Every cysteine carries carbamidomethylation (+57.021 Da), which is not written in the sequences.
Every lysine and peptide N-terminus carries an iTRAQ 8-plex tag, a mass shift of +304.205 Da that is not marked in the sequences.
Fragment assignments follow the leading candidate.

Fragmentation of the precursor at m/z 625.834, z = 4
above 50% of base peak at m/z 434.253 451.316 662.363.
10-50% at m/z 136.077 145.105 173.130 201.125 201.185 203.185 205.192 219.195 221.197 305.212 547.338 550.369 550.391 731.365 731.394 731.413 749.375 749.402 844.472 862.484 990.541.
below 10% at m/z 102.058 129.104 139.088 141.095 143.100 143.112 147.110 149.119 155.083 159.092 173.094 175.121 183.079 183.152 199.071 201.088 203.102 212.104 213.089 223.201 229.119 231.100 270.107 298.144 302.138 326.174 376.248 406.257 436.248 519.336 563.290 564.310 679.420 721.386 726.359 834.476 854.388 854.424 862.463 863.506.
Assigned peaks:
451.316: y1+
550.391: y2+
434.253: b1+
547.338: b2+
662.363: b3+
749.402: b4+
862.484: b5+
990.541: b6+
731.394: b4-H2O+
844.472: b5-H2O+
406.257: a1+
519.336: a2+
173.094: int(EA-CO)
173.130: int(SL-CO)
201.088: int(EA)
201.125: int(SL)
229.119: int(LD)
305.212: tag ion
Top hit: ELDSLQTEAESLDNTVK [almost certain]
Calculated monoisotopic mass: 2499.3166 Da
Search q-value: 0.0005
Residues the ladder does not order: T7-T15

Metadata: Source organism: Felis catus. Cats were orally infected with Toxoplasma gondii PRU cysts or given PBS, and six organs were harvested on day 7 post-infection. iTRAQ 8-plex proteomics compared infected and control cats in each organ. Sample conditions: time: 7 days post-infection. The digesting enzyme was trypsin. Instrument used: TripleTOF 5600.